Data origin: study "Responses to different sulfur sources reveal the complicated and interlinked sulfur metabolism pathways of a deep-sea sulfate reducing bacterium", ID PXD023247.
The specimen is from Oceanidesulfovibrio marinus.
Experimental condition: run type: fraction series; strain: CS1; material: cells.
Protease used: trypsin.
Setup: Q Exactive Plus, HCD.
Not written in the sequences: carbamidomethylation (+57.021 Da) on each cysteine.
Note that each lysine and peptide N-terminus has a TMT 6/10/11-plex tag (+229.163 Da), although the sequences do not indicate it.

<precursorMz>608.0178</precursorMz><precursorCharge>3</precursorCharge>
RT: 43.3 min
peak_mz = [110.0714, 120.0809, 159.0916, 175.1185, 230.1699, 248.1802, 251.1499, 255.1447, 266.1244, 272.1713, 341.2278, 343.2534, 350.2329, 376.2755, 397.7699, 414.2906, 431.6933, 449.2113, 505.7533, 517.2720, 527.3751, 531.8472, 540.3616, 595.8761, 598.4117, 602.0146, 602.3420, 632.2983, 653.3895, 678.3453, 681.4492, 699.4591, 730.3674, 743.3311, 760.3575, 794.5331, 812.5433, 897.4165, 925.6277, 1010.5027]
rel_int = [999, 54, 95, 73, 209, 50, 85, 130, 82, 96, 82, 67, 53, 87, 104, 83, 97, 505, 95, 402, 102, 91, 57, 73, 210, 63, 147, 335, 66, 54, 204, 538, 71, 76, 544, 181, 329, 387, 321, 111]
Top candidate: LALATILHQDGSTPR (near certain)
PTMs: only the fixed ones; Formula: C77[13C]4H137N22[15N]O24; Monoisotopic mass: 1821.0311 Da; Mass error: +0.2 ppm; Share of listed intensity explained: 89%; Bonds covered: 12 of 14; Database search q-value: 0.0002; Species: Oceanidesulfovibrio marinus
Labelled peaks:
175.12  y1
272.17  y2
517.27  y5
632.30  y6
760.36  y7
897.42  y8
449.21  y8++
1010.50  y9
505.75  y9++
343.25  b1
414.29  b2
527.38  b3
598.41  b4
699.46  b5
812.54  b6
925.63  b7
531.85  b8++
595.88  b9++
653.39  b10++
255.14  y2-NH3
743.33  y7-NH3
681.45  b5-H2O
794.53  b6-H2O
602.01  precursor-H2O+++
602.34  precursor-NH3+++
251.15  internal LH
266.12  internal HQ
110.07  imm(H)
230.17  cleaved tag